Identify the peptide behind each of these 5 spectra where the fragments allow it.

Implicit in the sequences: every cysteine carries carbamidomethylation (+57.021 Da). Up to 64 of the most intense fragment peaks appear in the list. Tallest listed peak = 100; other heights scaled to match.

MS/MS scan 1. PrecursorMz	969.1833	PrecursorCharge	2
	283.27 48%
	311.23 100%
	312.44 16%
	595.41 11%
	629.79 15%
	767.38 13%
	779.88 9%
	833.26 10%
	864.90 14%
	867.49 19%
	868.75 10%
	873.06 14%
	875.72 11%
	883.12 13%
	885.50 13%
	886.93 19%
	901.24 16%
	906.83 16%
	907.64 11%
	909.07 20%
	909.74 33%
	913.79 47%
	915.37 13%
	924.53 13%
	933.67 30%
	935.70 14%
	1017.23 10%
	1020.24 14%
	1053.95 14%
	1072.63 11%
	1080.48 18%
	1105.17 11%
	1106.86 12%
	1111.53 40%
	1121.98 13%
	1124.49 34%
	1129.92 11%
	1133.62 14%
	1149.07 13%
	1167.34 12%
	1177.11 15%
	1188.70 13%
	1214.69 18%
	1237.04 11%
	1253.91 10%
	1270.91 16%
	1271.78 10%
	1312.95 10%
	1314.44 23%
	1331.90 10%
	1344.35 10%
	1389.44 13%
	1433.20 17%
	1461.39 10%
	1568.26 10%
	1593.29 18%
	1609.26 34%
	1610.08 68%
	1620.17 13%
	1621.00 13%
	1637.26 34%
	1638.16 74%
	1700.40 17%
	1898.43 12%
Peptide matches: not identified
Precursor neutral mass: 1936.352 Da

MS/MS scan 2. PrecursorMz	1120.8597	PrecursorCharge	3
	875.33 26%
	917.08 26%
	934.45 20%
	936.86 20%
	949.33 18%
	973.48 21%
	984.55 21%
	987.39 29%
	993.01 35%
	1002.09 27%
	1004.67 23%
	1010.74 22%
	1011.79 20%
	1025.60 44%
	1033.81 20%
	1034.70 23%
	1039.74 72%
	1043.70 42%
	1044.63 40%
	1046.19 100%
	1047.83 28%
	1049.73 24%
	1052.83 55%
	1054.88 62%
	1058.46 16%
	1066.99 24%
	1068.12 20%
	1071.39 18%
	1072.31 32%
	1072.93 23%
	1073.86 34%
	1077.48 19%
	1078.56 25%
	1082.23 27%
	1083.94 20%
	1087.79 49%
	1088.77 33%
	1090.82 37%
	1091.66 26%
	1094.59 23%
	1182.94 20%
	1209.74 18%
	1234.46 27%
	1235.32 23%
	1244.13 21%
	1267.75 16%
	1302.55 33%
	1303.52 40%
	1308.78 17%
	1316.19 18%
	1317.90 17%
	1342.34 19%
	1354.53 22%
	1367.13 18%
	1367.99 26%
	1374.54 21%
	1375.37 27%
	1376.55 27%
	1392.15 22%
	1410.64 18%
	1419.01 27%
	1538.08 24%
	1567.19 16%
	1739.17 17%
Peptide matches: no peptide assigned
Precursor neutral mass: 3359.557 Da

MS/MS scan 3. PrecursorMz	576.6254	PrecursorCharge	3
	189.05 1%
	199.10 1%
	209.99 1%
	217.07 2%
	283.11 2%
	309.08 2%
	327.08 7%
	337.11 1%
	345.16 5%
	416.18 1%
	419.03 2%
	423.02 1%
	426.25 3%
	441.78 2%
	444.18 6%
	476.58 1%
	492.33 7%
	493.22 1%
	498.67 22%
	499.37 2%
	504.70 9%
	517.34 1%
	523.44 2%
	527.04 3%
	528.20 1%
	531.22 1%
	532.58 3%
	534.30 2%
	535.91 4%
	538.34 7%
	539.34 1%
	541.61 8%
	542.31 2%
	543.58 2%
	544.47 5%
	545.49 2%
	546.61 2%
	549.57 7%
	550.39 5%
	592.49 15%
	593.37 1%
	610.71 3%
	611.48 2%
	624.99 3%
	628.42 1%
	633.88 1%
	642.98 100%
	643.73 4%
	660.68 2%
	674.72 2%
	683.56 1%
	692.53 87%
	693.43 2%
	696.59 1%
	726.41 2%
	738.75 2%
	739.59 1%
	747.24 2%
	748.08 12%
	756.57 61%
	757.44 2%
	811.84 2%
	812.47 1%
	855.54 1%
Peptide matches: unknown
Precursor neutral mass: 1726.854 Da

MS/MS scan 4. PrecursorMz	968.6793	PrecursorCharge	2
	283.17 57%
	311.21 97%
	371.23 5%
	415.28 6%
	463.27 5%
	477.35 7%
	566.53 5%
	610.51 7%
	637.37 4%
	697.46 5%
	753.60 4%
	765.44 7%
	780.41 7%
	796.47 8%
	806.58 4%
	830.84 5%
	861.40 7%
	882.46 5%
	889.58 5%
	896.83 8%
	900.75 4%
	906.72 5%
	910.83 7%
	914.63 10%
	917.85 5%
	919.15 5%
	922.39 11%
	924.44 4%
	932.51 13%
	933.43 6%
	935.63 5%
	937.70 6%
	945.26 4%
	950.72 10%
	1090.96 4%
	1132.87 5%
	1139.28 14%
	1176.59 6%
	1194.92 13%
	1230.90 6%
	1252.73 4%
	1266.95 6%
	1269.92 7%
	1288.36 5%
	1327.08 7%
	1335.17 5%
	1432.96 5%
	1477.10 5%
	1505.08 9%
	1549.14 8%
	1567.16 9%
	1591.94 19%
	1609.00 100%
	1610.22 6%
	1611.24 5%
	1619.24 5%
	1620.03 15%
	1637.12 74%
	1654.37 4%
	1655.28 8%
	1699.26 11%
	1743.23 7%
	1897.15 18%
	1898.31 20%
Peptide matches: no reliable match
Precursor neutral mass: 1935.344 Da

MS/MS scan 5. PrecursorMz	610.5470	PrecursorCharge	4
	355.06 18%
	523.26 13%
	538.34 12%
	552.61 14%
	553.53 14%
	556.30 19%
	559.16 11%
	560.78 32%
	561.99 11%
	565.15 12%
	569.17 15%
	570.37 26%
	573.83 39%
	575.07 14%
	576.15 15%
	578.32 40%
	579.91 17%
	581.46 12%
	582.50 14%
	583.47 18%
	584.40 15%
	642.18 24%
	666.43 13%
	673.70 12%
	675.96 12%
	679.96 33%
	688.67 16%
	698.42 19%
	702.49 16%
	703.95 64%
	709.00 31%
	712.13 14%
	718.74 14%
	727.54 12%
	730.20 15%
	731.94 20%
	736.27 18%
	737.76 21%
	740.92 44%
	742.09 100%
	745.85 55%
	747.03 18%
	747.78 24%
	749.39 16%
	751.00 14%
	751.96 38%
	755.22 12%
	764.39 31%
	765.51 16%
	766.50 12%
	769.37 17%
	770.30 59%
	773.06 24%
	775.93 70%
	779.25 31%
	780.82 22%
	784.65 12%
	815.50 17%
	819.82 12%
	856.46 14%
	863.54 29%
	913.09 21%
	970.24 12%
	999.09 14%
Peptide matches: unknown
Precursor neutral mass: 2438.159 Da

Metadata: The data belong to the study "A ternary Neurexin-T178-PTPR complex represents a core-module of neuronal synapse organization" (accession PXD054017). Species in the dataset: Mus musculus and Rattus norvegicus. Enzymatic digestion was performed using trypsin. Spectra were acquired by CID fragmentation. Fragment masses are of low resolution, good to about 0.5 m/z.